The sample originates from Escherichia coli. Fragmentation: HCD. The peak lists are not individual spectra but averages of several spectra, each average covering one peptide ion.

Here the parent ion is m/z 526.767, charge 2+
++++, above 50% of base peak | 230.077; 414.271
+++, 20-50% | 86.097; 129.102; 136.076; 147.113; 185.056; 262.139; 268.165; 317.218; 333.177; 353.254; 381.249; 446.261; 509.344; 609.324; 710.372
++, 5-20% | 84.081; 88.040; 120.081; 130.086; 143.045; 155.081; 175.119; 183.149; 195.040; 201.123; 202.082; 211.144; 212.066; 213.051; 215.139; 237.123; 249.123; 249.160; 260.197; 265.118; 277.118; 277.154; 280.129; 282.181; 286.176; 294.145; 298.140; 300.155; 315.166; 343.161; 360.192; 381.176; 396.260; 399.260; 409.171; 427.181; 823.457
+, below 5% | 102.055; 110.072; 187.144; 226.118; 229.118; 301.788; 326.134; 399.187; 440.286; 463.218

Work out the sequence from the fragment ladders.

Neutral mass 1051.519 Da (precursor m/z 526.767, 2+).

y series, read from the C-terminus, beginning at water plus a proton (19.018):
y1 147.113: +128.095 = K
y2 262.139: +115.026 = D
y3 333.177: +71.038 = A
y4 446.261: +113.084 = L/I
y5 609.324: +163.063 = Y
y6 710.372: +101.048 = T
y7 823.457: +113.085 = L/I
Whole peptide (MH+) minus the last y ion: 229.07 = maybe D + N; order not shown

Start at 1.007 (a proton) and follow the b series from the N-terminus:
b2 230.077: +229.070 = maybe D + N; order not shown
b3 343.161: +113.084 = L/I

Sequence with mass gaps: <gap 229.070>LTYLADK. Mass does not tell L from I, so L stands for either.

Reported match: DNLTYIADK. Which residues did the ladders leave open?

229.070 Da is DN, whose residues add up to 229.070.
The peptide's calculated mass is 1051.519 Da.

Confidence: very high
Peak labels: 230.077 (b2), 333.177 (y3), 86.097 (L/I immonium), 147.113 (y1), 609.324 (y5), 710.372 (y6), 262.139 (y2), 136.076 (Y immonium), 129.102 (y1-H2O), 446.261 (y4), 88.040 (a1), 213.051 (b2-NH3), 202.082 (a2), 212.066 (b2-H2O), 265.118 (internal TY), 130.086 (y1-NH3), 249.160 (internal YI-CO), 823.457 (y7), 84.081 (K-NH3 immonium), 237.123 (internal TY-CO), 277.154 (internal YI), 427.181 (b4-NH3), 215.139 (internal LT), 315.166 (a3), 300.155 (internal IAD), 343.161 (b3), 326.134 (b3-NH3), 463.218 (internal YIAD), 187.144 (internal LT-CO)